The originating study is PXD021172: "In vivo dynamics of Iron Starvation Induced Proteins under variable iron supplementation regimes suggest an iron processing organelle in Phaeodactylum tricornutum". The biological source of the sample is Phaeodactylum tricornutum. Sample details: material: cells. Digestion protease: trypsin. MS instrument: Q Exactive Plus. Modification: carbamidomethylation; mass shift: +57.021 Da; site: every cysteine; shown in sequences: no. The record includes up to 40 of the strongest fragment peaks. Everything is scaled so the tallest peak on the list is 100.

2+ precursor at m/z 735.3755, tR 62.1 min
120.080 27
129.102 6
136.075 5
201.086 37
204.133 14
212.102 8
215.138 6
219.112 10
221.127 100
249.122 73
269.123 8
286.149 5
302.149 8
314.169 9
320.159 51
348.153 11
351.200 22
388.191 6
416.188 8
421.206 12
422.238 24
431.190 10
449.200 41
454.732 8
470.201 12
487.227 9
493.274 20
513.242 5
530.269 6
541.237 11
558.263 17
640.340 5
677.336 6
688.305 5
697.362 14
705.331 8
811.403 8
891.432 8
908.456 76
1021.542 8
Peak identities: -
Proposed sequence: no peptide assigned
Precursor neutral mass: 1468.736 Da